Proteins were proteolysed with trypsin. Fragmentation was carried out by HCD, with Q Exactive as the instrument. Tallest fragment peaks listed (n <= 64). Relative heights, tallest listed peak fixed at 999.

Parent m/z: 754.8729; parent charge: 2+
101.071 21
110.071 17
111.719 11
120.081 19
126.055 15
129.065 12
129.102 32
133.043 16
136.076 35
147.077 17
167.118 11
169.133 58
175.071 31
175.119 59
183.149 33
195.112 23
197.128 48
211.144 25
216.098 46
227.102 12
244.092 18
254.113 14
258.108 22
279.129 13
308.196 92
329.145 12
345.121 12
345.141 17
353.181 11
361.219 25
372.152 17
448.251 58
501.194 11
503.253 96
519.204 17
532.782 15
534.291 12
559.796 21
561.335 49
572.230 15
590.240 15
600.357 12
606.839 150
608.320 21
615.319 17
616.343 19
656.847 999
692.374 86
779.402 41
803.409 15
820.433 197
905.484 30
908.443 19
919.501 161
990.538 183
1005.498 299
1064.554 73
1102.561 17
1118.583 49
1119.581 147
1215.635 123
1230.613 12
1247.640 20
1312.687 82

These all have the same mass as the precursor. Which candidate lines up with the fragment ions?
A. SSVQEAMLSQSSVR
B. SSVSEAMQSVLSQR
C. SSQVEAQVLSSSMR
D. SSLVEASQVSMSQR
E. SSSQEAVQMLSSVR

Candidate E.

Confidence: confident, 99%
Peak assignments:
Q immonium	101.071
a(2)	147.077
b(2)	175.071
y(1)	175.119
b(3)-H2O	244.092
int. QEA	329.145
int. SQE	345.141
y(3)	361.219
b(4)-H2O	372.152
y(4)	448.251
b(5)-H2O	501.194
b(5)	519.204
y(5)	561.335
b(6)-H2O	572.230
b(6)	590.240
y(11)-H2O++	615.319
y(6)	692.374
y(7)-NH3	803.409
y(7)	820.433
y(8)	919.501
y(9)	990.538
y(10)-NH3	1102.561
y(10)	1119.581
y(11)-NH3	1230.613
y(11)	1247.640